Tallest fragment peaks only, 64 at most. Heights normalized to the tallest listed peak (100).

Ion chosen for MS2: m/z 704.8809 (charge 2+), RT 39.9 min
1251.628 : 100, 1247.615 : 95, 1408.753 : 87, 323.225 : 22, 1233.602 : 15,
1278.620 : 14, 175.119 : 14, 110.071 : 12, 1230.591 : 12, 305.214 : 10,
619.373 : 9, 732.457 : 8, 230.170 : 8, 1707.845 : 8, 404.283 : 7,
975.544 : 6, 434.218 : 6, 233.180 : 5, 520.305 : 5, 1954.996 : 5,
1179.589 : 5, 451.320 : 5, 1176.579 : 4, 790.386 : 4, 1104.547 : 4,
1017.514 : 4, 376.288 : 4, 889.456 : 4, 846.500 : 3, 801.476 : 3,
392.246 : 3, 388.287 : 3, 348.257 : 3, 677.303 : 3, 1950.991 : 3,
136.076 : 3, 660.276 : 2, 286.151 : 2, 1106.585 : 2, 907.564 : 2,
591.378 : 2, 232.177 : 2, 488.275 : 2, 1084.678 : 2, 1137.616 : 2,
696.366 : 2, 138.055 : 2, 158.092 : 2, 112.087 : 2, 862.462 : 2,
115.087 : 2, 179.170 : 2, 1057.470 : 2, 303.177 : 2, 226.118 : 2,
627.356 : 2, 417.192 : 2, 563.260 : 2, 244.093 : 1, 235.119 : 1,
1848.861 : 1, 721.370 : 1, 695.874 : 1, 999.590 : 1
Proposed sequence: (+304.21)-SQVINEMQR, 0.99
Modified residues: a TMTpro tag on the N-terminus
Formula: C52[13C]7H102N16[15N]2O19S
Calculated monoisotopic mass: 1407.7465 Da
Error: +0.5 ppm
Intensity explained: 34%
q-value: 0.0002
Organism: Rattus norvegicus
Order not fixed by the main ion series: none
Peak labels: {"112.087": "immonium R-NH3", "158.092": "y(1)-NH3", "175.119": "y(1)", "286.151": "y(2)-NH3", "303.177": "y(2)", "305.214": "tag ion", "392.246": "b(1)", "417.192": "y(3)-NH3", "434.218": "y(3)", "520.305": "b(2)", "563.260": "y(4)", "591.378": "a(3)", "619.373": "b(3)", "660.276": "y(5)-NH3", "677.303": "y(5)", "695.874": "p-H2O^2", "696.366": "p-NH3^2", "732.457": "b(4)", "790.386": "y(6)", "846.500": "b(5)", "889.456": "y(7)", "975.544": "b(6)", "1017.514": "y(8)", "1106.585": "b(7)", "1408.753": "p"}

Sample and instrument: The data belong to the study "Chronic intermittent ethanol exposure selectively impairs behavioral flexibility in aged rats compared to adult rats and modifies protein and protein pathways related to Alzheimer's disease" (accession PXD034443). Sample: Rattus norvegicus. Conditions of this sample: material: hippocampus; time: aged (70 weeks old at start); tmt mix: ethanol gavage and water gavage rats; fraction: 20. Digestion enzyme: trypsin. Mass spectrometer used: Q Exactive HF.